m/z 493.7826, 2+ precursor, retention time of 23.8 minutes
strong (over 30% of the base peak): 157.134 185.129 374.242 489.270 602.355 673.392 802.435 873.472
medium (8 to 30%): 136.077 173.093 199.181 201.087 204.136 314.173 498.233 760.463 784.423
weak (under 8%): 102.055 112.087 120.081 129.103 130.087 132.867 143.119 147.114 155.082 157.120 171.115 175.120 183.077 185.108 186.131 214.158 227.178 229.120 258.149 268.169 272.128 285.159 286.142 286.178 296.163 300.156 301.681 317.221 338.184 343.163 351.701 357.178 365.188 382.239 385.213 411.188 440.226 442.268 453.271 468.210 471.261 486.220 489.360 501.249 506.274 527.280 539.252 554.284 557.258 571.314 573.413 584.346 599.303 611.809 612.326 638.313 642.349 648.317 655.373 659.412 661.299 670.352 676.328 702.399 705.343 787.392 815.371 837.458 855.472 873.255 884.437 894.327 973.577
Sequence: LAEALDGLGK
P(correct): 0.99
Mods: none
Molecular formula: C43H75N11O15
Calculated monoisotopic mass: 985.5444 Da
Error: +6.3 ppm
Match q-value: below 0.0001
Protein match: Uncharacterized protein (C3Y92_19130, A0A4P6HUQ9)
Stretches of unproven order: none
Labelled peaks: immonium E 102.055, y1-H2O 129.103, y1-NH3 130.087, int GL-CO 143.119, y1 147.114, a2 157.134, int GL 171.115, int AE-CO 173.093, int AE-H2O 183.077, b2 185.129, b2 isotope 186.131, int AE 201.087, y2 204.136, int LD 229.120, int AEA 272.128, int LDG 286.142, a3 286.178, b3-H2O 296.163, int ALD 300.156, y6(2+) 301.681, b3 314.173, y3 317.221, int DGLG 343.163, int ALDG 357.178, y4 374.242, b4 385.213, y5-H2O 471.261, y5 489.270, y6-H2O 584.346, y6 602.355, y7 673.392, y8-H2O 784.423, y8 802.435, y9 873.472

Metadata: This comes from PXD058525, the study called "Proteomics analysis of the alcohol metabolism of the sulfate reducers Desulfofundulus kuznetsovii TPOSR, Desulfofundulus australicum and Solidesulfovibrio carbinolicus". Proteins were proteolysed with trypsin. Acquisition: HCD on Orbitrap Exploris 480.